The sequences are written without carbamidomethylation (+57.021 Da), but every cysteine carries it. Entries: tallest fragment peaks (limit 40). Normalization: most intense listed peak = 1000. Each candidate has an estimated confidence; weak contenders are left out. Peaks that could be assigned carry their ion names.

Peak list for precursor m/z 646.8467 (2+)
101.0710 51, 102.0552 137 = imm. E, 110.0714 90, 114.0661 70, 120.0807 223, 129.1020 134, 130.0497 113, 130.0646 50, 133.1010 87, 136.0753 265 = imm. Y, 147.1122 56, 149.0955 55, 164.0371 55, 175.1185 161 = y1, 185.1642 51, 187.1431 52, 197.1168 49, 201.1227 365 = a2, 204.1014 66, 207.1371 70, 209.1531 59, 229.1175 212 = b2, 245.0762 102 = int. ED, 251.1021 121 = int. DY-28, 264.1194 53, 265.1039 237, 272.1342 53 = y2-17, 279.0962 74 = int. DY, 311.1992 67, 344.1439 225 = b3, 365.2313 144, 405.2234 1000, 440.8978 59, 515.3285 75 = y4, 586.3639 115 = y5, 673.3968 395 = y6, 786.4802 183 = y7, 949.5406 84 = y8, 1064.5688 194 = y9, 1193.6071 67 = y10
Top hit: VEDYLSAILNR 0.99
Mods: none; Elemental formula: C57H93N15O19; Precursor mass error: +1.3 ppm; Intensity explained: 49%; Protein match: Albumin (Alb, P02770); Protein positions: 473-483; Organism: Rattus norvegicus; Order not fixed by the main ion series: I8-N10

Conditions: The biological source of the sample is Rattus norvegicus. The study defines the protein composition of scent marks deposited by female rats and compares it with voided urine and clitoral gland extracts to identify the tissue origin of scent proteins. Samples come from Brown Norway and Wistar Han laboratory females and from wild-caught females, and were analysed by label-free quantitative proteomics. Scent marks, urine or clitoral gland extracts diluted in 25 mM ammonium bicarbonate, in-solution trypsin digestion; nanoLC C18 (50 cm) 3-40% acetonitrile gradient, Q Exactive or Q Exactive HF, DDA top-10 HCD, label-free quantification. The sample: method: nanoLC-MS/MS, data-dependent acquisition, label-free. Peptides were generated by digestion with trypsin.